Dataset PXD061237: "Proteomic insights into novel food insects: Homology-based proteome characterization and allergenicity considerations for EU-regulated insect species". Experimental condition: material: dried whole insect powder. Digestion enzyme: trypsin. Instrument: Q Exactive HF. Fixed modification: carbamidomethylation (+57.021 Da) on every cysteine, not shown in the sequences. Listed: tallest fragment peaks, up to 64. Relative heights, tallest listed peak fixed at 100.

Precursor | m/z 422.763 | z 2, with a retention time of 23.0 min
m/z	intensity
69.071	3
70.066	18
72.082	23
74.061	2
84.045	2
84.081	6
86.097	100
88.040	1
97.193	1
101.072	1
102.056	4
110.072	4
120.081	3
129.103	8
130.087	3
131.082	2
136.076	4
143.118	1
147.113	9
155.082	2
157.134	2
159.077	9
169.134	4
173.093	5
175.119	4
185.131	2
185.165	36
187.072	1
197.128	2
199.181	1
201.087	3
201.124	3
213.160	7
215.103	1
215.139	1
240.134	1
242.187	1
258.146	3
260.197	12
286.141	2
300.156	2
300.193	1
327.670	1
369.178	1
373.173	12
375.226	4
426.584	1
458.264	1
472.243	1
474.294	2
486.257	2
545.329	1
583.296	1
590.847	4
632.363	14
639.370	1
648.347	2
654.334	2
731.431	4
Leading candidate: IVSAVDIK
Match confidence: 99%
Next best: nothing close
Chemical formula: C38H69N9O12
Calculated monoisotopic mass: 843.5066 Da
Intensity explained: 74%
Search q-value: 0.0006
Protein: Vitellogenin B (A0A4Y5R7W2)
Location: 457-464
Specificity: one end was not made by the enzyme
Interpreted peaks:
147.11: y1
260.20: y2
375.23: y3
474.29: y4
545.33: y5
632.36: y6
731.43: y7
213.16: b2
300.19: b3
129.10: y1-H2O
130.09: y1-NH3
242.19: y2-H2O
185.17: a2
131.08: internal SA-CO
159.08: internal SA
215.10: internal VD
240.13: internal VSA-H2O
258.15: internal VSA
286.14: internal AVD
373.17: internal SAVD
72.08: immonium V
84.08: immonium K-NH3
86.10: immonium L/I
88.04: immonium D